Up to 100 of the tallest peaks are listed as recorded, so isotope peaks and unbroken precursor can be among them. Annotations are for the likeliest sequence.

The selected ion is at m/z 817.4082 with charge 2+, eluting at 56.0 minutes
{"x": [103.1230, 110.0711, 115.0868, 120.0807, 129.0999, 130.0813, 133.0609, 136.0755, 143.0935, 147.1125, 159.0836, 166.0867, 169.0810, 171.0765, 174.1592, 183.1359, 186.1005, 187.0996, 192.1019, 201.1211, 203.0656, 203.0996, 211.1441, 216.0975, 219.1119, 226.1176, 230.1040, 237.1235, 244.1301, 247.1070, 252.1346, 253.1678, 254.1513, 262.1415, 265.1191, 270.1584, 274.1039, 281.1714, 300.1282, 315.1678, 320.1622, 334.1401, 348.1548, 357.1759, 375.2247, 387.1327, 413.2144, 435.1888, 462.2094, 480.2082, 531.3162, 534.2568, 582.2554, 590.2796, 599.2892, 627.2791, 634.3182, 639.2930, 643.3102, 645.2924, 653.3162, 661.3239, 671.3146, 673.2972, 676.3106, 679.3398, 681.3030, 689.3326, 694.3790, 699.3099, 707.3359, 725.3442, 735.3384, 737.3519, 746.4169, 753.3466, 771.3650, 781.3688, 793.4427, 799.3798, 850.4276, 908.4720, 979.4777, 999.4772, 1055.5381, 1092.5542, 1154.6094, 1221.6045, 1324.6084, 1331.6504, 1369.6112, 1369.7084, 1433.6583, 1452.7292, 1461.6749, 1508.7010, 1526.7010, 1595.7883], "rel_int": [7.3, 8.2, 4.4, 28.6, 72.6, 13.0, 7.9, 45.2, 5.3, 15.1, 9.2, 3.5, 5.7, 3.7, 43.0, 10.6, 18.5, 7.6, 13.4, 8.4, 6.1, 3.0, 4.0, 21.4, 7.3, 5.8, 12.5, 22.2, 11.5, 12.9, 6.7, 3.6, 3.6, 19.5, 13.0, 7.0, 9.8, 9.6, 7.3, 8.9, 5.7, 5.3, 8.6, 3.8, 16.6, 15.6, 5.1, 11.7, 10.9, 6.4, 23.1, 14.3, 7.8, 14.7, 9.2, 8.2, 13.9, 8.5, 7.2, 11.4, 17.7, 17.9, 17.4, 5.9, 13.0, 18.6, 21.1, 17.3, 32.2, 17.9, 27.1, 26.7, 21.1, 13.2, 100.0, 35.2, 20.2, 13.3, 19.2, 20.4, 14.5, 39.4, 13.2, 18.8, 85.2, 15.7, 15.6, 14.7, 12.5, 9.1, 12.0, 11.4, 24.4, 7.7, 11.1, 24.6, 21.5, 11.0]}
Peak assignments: 147.1125 y1+ | 262.1415 y2+ | 590.2796 y6+ | 737.3519 y7+ | 850.4276 y8+ | 979.4777 y9+ | 1092.5542 y10+ | 1221.6045 y11+ | 300.1282 b3+ | 413.2144 b4+ | 244.1301 y2-H2O+ | 120.0807 immonium F
Call: NANLELELFGAAEDK [good, 90%]
Theoretical neutral mass: 1632.7995 Da; Precursor mass error: +1.4 ppm; Explained intensity: 11%; Cleavages seen: 9 of 14; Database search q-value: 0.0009; Precursor neutral mass: 1632.802 Da; Residues whose order the peaks leave open: N1-N3, G10-E13

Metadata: Proteolysis: trypsin.